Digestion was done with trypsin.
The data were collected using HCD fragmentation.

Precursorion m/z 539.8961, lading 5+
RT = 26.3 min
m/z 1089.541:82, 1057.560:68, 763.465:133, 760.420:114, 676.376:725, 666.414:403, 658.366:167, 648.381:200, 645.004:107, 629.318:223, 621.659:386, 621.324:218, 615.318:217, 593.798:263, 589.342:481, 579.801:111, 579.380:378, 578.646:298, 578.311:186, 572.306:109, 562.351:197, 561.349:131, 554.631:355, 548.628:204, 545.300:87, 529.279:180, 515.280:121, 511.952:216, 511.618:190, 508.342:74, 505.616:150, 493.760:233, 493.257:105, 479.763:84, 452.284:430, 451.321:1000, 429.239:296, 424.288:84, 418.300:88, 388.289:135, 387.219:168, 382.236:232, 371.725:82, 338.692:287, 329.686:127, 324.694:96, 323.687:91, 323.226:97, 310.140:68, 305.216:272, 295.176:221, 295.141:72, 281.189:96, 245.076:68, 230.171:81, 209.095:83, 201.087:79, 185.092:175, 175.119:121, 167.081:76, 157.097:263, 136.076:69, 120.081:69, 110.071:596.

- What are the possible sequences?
  1) [TMTpro]-FHSPPDK[TMTpro]DEAEAPSQK[TMTpro]	99%

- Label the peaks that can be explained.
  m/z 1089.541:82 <unknown>, 1057.560:68 <unknown>, 763.465:133 <y4>, 760.420:114 <internal-PDK[TMTpro]D>, 676.376:725 <b3>, 666.414:403 <y3>, 658.366:167 <b3-H2O>, 648.381:200 <a3>, 645.004:107 <b12³⁺>, 629.318:223 <unknown>, 621.659:386 <b11³⁺ 13C>, 621.324:218 <b11³⁺>, 615.318:217 <unknown>, 593.798:263 <unknown>, 589.342:481 <b2>, 579.801:111 <unknown>, 579.380:378 <y2>, 578.646:298 <b10³⁺ 13C>, 578.311:186 <b10³⁺>, 572.306:109 <unknown>, 562.351:197 <y2-NH3>, 561.349:131 <a2>, 554.631:355 <b9³⁺>, 548.628:204 <unknown>, 545.300:87 <unknown>, 529.279:180 <unknown>, 515.280:121 <unknown>, 511.952:216 <b8³⁺ 13C>, 511.618:190 <b8³⁺>, 508.342:74 <unknown>, 505.616:150 <unknown>, 493.760:233 <unknown>, 493.257:105 <b6²⁺>, 479.763:84 <unknown>, 452.284:430 <b1>, 451.321:1000 <y1>, 429.239:296 <unknown>, 424.288:84 <a1>, 418.300:88 <unknown>, 388.289:135 <unknown>, 387.219:168 <b4²⁺>, 382.236:232 <y4²⁺>, 371.725:82 <unknown>, 338.692:287 <b3²⁺>, 329.686:127 <b3-H2O²⁺>, 324.694:96 <unknown>, 323.687:91 <unknown>, 323.226:97 <unknown>, 310.140:68 <internal-PPD>, 305.216:272 <cleaved tag>, 295.176:221 <b2²⁺>, 295.141:72 <unknown>, 281.189:96 <unknown>, 245.076:68 <internal-DE>, 230.171:81 <unknown>, 209.095:83 <unknown>, 201.087:79 <internal-EA>, 185.092:175 <internal-SP>, 175.119:121 <unknown>, 167.081:76 <internal-SP-H2O>, 157.097:263 <internal-SP-CO>, 136.076:69 <unknown>, 120.081:69 <imm(F)>, 110.071:596 <imm(H)>.

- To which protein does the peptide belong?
  DNA repair protein XRCC1 (XRCC1, P18887), residues 149 to 164.

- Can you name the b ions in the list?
  b1, b2, b3, b4, b6, b8, b9, b10, b11 and b12.

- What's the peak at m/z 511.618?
  The peak at m/z 511.618 is b8³⁺: the first 8 residues (FHSPPDKD), charge 3+.

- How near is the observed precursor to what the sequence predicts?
  Against the calculated m/z of 539.8960, the error is +0.2 ppm.